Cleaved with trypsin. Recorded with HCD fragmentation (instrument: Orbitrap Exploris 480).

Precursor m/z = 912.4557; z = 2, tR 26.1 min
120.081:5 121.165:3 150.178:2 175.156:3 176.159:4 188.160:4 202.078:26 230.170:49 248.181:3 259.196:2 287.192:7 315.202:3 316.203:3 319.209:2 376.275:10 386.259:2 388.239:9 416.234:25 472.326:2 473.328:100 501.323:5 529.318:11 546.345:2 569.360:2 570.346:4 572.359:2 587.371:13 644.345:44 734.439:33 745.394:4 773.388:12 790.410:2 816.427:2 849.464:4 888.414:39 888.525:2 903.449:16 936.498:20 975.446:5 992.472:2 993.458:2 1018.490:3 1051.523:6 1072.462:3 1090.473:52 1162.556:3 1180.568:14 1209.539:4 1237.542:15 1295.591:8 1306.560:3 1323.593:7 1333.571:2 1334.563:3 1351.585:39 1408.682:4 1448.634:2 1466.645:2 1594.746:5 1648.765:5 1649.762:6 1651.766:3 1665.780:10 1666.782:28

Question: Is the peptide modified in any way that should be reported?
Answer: Yes, the peptide carries a TMT 6/10/11-plex tag on the N-terminus and a TMT 6/10/11-plex tag on K12.

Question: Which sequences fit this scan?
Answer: {"(+229.16)-GELDEDSDFNPK(+229.16)": 0.99}

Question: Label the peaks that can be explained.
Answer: Imm-F = 120.08 | whole tag = 230.17 | a1 = 259.20 | b1 = 287.19 | y1 = 376.28 | a2 = 388.24 | b2 = 416.23 | y2 = 473.33 | a3 = 501.32 | b3 = 529.32 | y3-H2O = 569.36 | y3-NH3 = 570.35 | y3 = 587.37 | b4 = 644.35 | y4 = 734.44 | a5 = 745.39 | b5 = 773.39 | y5 = 849.46 | b6 = 888.41 | parent-H2O++ = 903.45 | y6 = 936.50 | b7 = 975.45 | y7 = 1051.52 | b8-H2O = 1072.46 | b8 = 1090.47 | y8-H2O = 1162.56 | y8 = 1180.57 | a9 = 1209.54 | b9 = 1237.54 | y9 = 1295.59 | a10 = 1323.59 | b10-H2O = 1333.57 | b10-NH3 = 1334.56 | b10 = 1351.59 | y10 = 1408.68 | b11 = 1448.63